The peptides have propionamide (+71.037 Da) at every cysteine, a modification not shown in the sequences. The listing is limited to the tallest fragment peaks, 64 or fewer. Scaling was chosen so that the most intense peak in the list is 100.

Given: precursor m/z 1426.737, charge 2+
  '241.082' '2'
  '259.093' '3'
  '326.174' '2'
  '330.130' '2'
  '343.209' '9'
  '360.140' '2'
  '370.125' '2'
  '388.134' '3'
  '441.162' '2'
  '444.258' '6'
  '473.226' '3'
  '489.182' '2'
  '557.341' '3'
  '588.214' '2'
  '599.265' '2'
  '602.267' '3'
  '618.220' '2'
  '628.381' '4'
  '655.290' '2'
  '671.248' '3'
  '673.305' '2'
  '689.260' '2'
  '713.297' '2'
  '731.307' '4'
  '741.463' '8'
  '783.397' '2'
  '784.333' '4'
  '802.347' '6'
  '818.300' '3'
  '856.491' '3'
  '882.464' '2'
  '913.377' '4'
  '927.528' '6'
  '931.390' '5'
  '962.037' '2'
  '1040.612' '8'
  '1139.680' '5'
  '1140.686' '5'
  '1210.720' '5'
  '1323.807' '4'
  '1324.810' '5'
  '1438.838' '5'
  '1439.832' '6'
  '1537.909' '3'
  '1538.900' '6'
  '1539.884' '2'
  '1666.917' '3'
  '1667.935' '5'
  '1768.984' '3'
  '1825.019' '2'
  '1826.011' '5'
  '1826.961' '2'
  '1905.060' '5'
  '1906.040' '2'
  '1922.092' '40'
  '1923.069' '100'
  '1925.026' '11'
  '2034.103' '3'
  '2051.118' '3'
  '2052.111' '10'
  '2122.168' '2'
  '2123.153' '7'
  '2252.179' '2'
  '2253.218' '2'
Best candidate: LTEEEEAEPGTEVDLAVLADLALTPAR
Est. probability: 0.99
Modified residues: none; Theoretical neutral mass: 2851.4339 Da; Intensity explained: 55%; Cleavages seen: 20 of 26; Protein: Histone-lysine N-methyltransferase SETD1A (SETD1A, O15047)
Peak assignments: 241.08 is int(EE-H2O); 259.09 is int(EE); 326.17 is b3-H2O; 330.13 is int(EEA); 343.21 is y3; 360.14 is int(TEE); 370.13 is int(EEE-H2O); 388.13 is int(EEE); 444.26 is y4; 473.23 is b4; 489.18 is int(TEEE); 557.34 is y5; 599.27 is int(PGTEVD); 602.27 is b5; 628.38 is y6; 713.30 is b6-H2O; 731.31 is b6; 741.46 is y7; 784.33 is b7-H2O; 802.35 is b7; 856.49 is y8; 913.38 is b8-H2O; 927.53 is y9; 931.39 is b8; 1040.61 is y10; 1139.68 is y11; 1140.69 is y11 isotope; 1210.72 is y12; 1323.81 is y13; 1324.81 is y13 isotope; 1438.84 is y14; 1439.83 is y14 isotope; 1537.91 is y15; 1538.90 is y15 isotope; 1666.92 is y16; 1825.02 is y18; 1826.01 is y18 isotope; 1905.06 is y19-NH3; 1922.09 is y19; 2034.10 is y20-NH3; 2051.12 is y20; 2122.17 is y21

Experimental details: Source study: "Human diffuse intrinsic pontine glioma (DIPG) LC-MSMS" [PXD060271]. Sample organism: Homo sapiens. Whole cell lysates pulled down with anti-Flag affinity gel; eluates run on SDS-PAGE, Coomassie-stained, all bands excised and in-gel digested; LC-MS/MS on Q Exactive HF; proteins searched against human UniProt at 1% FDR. Proteins were cut into peptides with trypsin. Acquired on Q Exactive HF with HCD.